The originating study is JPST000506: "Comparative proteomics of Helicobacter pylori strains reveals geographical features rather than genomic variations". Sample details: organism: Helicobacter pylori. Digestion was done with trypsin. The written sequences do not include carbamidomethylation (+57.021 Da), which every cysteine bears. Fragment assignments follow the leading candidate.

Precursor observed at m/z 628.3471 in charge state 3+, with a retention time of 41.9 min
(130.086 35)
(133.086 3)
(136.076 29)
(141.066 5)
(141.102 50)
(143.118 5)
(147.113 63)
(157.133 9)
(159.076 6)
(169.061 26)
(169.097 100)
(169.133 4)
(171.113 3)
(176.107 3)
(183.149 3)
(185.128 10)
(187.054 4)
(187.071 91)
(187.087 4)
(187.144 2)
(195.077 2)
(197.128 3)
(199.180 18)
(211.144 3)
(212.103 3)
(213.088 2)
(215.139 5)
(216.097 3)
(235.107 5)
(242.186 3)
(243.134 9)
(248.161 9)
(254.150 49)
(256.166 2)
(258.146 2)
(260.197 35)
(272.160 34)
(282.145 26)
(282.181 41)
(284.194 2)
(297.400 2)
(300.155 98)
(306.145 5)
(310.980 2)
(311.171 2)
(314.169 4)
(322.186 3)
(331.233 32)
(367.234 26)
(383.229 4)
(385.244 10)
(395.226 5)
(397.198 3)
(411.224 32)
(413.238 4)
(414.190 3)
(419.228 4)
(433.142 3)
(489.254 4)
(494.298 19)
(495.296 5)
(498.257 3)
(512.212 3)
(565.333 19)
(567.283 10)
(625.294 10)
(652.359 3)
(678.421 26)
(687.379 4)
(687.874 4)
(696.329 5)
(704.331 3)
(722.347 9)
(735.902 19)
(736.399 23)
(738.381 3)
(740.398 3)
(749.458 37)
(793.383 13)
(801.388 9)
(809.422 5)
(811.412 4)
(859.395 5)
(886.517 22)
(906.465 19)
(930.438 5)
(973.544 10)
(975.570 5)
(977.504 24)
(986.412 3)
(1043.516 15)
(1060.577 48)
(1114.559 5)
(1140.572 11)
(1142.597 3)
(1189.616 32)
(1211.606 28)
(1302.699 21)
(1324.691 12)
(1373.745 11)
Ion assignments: 147.113: y1, 260.197: y2, 331.233: y3, 494.298: y4, 565.333: y5, 678.421: y6, 749.458: y7, 886.517: y8, 973.544: y9, 1060.577: y10, 1189.616: y11, 1302.699: y12, 1373.745: y13, 687.379: y13^2+, 735.902: y14^2+, 187.071: b2, 300.155: b3, 413.238: b4, 130.086: y1-NH3, 242.186: y2-H2O, 169.061: b2-H2O, 282.145: b3-H2O, 395.226: b4-H2O, 159.076: a2, 272.160: a3, 385.244: a4, 141.102: internal PA-CO, 143.118: internal GI-CO, 157.133: internal AL-CO, 169.097: internal PA, 171.113: internal GI, 183.149: internal IP-CO, 185.128: internal AL, 211.144: internal IP, 215.139: internal LE-CO, 235.107: internal AY, 243.134: internal LE, 256.166: internal ALA, 282.181: internal IPA, 284.194: internal GII, 306.145: internal AYA, 314.169: internal ALE, 322.186: internal HAL, 411.224: internal PALE, 419.228: internal ALAY, 498.257: internal PALES, 136.076: imm. Y, 736.399: y14^2+ isotope
Best candidate: EGIIPALESSHALAYALK
Reliability: 99%
Theoretical neutral mass: 1882.0200 Da | Error: -0.3 ppm | Intensity explained: 73% | Backbone bonds with an ion: 16 of 17 | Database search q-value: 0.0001 | Protein: Tryptophan synthase beta chain (trpB, P56142) | Position in protein: 341-358 | Protein's organism: Helicobacter pylori | Observed mass: 1882.019 Da | Order taken from the database: E1-G2